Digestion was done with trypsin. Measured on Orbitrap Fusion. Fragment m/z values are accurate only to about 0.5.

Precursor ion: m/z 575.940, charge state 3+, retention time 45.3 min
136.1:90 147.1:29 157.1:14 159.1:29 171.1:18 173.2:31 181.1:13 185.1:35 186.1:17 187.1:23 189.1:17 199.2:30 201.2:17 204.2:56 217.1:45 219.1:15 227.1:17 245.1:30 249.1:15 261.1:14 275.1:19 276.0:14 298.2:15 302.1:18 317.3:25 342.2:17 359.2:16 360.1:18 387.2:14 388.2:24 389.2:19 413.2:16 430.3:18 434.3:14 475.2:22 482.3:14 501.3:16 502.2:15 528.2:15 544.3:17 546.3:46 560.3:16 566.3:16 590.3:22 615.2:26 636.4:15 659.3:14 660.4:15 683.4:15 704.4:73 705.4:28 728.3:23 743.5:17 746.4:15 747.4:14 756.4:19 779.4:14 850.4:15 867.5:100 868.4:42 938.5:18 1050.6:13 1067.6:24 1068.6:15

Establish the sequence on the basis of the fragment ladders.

With m/z 575.940 and charge 3+, the precursor has a neutral mass of 1724.798 Da.

y series, reading in from the C-terminus, initial value water plus a proton (19.018):
y1 147.1: +128.1 = K/Q
y2 204.2: +57.1 = G
y3 317.3: +113.1 = L/I
y4 430.3: +113.0 = L/I
y5 590.3: +160.0 = C(+57.02)
y6 704.4: +114.1 = N
y7 867.5: +163.1 = Y
y9 1067.6: +200.1 = maybe A + E, or L/I + S, or T + V; order not shown
Subtract the last y ion from the whole peptide (MH+): 658.2 = residues not identified by this step

b series | from N-terminus | start H+ (1.007):
b2 245.1: +244.1 = maybe D + E, or F + P, or L/I + M, or M(+15.99) + P; order not shown
b3 360.1: +115.0 = D
b4 475.2: +115.1 = D
b5 546.3: +71.1 = A
b6 659.3: +113.0 = L/I
b7 746.4: +87.1 = S

Joining the ladders at b 746.4 and y 867.5: 112.9 = L/I

These singly charged ions give only part of the sequence: {244.1}DDALSLYNC(+57.02)LLG(K/Q). L stands for leucine or isoleucine, which have the same mass.

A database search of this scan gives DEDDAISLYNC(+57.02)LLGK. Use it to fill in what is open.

The gap of 244.1 is DE, calculated 244.070.
The peptide's calculated mass is 1724.793 Da.

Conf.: high, 99%
Peak labels:
136.1 → Imm-Y
147.1 → y1
187.1 → y2-NH3
204.2 → y2
217.1 → a2
227.1 → b2-H2O
245.1 → b2
317.3 → y3
342.2 → b3-H2O
360.1 → b3
430.3 → y4
434.3 → y7^2
475.2 → b4
528.2 → b5-H2O
546.3 → b5
590.3 → y5
659.3 → b6
704.4 → y6
728.3 → b7-H2O
746.4 → b7
850.4 → y7-NH3
867.5 → y7
868.4 → y7 isotope
1050.6 → y9-NH3
1067.6 → y9
1068.6 → y9 isotope